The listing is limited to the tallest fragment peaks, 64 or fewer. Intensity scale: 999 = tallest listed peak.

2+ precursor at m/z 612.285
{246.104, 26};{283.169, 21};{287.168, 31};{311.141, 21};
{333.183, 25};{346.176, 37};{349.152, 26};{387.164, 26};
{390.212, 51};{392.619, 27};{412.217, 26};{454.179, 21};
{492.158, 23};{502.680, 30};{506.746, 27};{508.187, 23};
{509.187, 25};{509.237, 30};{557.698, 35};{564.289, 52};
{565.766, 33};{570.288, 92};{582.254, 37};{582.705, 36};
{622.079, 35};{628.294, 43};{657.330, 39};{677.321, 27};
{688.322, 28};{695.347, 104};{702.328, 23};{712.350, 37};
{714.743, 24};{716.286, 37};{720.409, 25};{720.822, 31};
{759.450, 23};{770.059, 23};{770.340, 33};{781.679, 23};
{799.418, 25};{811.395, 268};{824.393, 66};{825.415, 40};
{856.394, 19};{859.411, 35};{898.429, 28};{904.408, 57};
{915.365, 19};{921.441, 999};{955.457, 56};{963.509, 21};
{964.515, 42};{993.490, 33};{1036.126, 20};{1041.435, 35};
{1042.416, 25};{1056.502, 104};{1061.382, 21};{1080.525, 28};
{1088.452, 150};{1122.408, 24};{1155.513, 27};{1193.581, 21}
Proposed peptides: {"GSSAPEFSQGTR": "90%"}
Molecular formula: C50H78N16O20; Backbone bonds with an ion: 4 of 11; Protein: EF-hand calcium-binding domain-containing protein 6 (Efcab6, Q6P1E8); Position in protein: 1282-1293
Ions assigned:
y(8) 921.44
y(6) 695.35
y(7) 824.39
y(8)-NH3 904.41
y(3) 333.18

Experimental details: Derived from Mus musculus. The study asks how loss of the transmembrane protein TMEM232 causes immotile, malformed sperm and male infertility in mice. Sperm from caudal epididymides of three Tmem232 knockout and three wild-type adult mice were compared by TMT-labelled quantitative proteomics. Sample conditions: material: sperm from caudal epididymis; time: 8 weeks old; multiplexed genotypes: Tmem232 knockout and wild type. The protein sample was treated with trypsin for digestion. The mass spectrometer used for acquisition was timsTOF Pro. Charge deconvolution was applied to those fragments whose charge was readable.